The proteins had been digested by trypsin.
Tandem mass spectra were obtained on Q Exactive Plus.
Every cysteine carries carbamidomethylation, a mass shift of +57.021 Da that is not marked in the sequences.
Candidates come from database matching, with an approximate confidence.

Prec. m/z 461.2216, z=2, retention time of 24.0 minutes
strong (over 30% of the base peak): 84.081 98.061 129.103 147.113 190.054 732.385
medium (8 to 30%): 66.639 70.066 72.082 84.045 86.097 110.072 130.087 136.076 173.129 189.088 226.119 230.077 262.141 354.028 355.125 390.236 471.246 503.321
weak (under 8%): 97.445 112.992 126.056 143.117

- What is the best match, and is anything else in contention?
  1. [Acetyl]-M[Oxidation]DNIKDK [0.99]

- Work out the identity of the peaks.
  147.113: y1+ | 262.141: y2+ | 390.236: y3+ | 503.321: y4+ | 732.385: y6+ | 190.054: b1+ | 129.103: y1-H2O+ | 130.087: y1-NH3+ | 355.125: b3-CH4SO+ | 230.077: DN internal | 84.081: imm. K-NH3 | 86.097: imm. L/I

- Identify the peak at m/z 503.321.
  The peak at m/z 503.321 is y4+: the last 4 residues (IKDK), charge 1+.

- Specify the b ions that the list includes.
  b1.

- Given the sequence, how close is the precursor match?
  The deviation from the calculated m/z of 461.2209 is +1.4 ppm.